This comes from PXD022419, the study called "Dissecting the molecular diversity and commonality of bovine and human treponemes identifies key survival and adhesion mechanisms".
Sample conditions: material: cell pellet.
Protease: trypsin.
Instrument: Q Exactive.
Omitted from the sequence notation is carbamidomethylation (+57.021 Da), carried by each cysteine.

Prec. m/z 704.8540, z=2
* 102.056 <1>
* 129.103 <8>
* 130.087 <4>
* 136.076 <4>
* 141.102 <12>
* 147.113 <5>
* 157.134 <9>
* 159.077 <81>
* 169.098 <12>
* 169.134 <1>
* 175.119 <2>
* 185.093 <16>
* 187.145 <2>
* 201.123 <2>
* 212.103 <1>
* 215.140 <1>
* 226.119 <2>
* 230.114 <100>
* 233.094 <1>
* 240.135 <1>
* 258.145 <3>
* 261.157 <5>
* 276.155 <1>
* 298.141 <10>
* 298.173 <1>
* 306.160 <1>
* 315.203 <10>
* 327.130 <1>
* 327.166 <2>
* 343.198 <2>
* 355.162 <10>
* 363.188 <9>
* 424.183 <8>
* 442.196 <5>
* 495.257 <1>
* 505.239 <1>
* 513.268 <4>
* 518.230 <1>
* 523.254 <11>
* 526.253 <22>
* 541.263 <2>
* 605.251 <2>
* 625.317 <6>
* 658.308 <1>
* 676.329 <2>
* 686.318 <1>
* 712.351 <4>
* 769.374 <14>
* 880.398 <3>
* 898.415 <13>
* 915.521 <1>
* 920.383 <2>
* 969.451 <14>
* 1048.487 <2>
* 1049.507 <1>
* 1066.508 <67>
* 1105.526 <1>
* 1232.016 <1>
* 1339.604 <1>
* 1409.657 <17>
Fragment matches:
102.056 → Imm-E
129.103 → y(1)-H2O
130.087 → y(1)-NH3
136.076 → Imm-Y
141.102 → internal-PA-CO
147.113 → y(1)
159.077 → b(2)
169.098 → internal-PA
212.103 → b(3)-H2O
230.114 → b(3)
258.145 → y(2)-H2O
276.155 → y(2)
298.141 → internal-PAE
315.203 → a(4)
343.198 → b(4)
355.162 → internal-PAEG
363.188 → y(3)
442.196 → internal-PAEGS
526.253 → y(4)
541.263 → internal-PAEGSV
625.317 → y(5)
712.351 → y(6)
769.374 → y(7)
880.398 → y(8)-H2O
898.415 → y(8)
969.451 → y(9)
1048.487 → y(10)-H2O
1066.508 → y(10)
Potential peptides:
#1 TGAIPAEGSVYSEK (prob. 99%)
Chemical formula: C61H97N15O23
Theoretical neutral mass: 1407.6882 Da
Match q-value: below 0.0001
Observed mass: 1407.693 Da
Residues whose order the peaks leave open: T1-G2